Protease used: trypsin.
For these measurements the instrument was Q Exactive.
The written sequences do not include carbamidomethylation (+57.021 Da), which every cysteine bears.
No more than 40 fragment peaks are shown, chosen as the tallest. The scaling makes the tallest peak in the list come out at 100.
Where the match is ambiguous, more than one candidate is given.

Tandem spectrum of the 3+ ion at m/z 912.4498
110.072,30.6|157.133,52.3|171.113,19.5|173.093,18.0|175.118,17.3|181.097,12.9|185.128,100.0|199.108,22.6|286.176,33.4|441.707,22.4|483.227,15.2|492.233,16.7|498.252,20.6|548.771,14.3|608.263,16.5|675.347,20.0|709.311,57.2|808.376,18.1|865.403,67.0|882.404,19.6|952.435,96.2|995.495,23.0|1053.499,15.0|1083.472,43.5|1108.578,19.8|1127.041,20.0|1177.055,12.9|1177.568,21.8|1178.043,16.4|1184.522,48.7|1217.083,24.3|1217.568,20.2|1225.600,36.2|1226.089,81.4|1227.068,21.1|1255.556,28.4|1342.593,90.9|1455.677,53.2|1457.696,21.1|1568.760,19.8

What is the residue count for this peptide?
25 amino acid residues.

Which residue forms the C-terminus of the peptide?
Arginine, R.

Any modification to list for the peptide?
No modifications to list.

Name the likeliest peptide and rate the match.
LATPTFGDLNHLISATMSGVTCCLR
Confidence in the match: 99%

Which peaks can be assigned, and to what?
185.128: b2, 952.435: y8, 1342.593: y12, 865.403: y7, 709.311: y5, 1455.677: y13, 157.133: a2, 1184.522: y10, 1083.472: y9, 286.176: b3, 110.072: imm H, 1255.556: y11, 1217.083: y22-NH3++, 199.108: int(TP), 1568.760: y14, 171.113: int(TP-CO), 808.376: y6, 173.093: int(AT), 175.118: y1, 608.263: y4, 1177.055: y21++, 181.097: int(TP-H2O)

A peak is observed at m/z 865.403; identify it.
That's y7 at m/z 865.403, in other words the last 7 residues (GVTCCLR), charge 1+.

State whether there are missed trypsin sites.
Count: 0.